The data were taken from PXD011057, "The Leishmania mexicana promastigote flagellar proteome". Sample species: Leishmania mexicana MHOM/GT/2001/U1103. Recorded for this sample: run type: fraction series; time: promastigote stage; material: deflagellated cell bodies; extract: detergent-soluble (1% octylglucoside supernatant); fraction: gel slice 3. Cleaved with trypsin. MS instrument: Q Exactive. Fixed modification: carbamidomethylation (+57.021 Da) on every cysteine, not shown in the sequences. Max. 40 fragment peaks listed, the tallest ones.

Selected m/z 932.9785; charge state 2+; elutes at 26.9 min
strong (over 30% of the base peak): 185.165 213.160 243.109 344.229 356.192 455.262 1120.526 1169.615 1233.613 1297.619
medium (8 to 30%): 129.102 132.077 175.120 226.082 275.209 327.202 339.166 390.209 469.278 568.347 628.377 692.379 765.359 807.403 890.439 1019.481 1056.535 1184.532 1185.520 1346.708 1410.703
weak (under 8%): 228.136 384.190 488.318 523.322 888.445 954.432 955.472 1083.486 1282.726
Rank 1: VINQILTEM[Oxidation]DGM[Oxidation]NVKK (99%)
Calculated mass: 1863.9434 Da
Error: -0.5 ppm
Bonds covered: 11 of 15
Protein match: Transitional endoplasmic reticulum ATPase,putative (LMXM_36_1370, E9ASQ6)
Organism: Leishmania mexicana
Residues whose order the peaks leave open: V1-I2, G11-M12, N13-V14
Interpreted peaks: 129.102 = y(1)-H2O; 185.165 = a(2); 213.160 = b(2); 275.209 = y(2); 327.202 = b(3); 356.192 = int. INQ; 455.262 = b(4); 469.278 = int. INQI; 488.318 = y(4); 568.347 = b(5); 628.377 = y(6)-CH4SO; 692.379 = y(6); 807.403 = y(7); 890.439 = y(8)-CH4SO; 954.432 = y(8); 1019.481 = y(9)-CH4SO; 1083.486 = y(9); 1184.532 = y(10); 1233.613 = y(11)-CH4SO; 1297.619 = y(11); 1346.708 = y(12)-CH4SO; 1410.703 = y(12)